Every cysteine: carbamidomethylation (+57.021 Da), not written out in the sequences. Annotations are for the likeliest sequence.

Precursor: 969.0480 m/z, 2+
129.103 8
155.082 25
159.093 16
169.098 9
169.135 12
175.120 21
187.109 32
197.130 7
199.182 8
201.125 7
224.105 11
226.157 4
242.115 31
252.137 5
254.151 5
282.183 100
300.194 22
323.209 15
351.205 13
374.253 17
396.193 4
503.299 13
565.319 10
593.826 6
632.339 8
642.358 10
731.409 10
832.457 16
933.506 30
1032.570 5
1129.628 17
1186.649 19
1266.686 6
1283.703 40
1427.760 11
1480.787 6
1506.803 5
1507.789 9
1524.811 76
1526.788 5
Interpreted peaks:
175.120,y1
374.253,y3
503.299,y4
632.339,y5
731.409,y6
832.457,y7
933.506,y8
1032.570,y9
1129.628,y10
565.319,y10++
1186.649,y11
593.826,y11++
1283.703,y12
642.358,y12++
1427.760,y14
1524.811,y15
187.109,b2
300.194,b3
1266.686,y12-NH3
1506.803,y15-H2O
1507.789,y15-NH3
169.098,b2-H2O
282.183,b3-H2O
155.082,int. PG
169.135,int. PV-CO
197.130,int. PV
201.125,int. SI
224.105,int. PGS-H2O
242.115,int. PGS
252.137,int. PGP
254.151,int. GPV
351.205,int. PGPV
396.193,int. PGSPG
Matches: {"VSIIPGSPGPVTTVEEAKR": "very high, 99%"}
PTMs: none; Chemical formula: C85H145N23O28; Theoretical neutral mass: 1936.0629 Da; Share of listed intensity explained: 91%; Bond coverage: 15 of 18; Neutral mass: 1936.081 Da; Stretches of unproven order: V1-S2, G6-S7, A17-K18

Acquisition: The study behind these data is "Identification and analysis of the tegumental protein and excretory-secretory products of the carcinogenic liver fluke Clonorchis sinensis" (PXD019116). Species listed for the study: Rattus norvegicus and Clonorchis sinensis. Conditions of this sample: time: adult stage. Proteolysis: trypsin. Note that the instrument was LTQ Orbitrap Elite.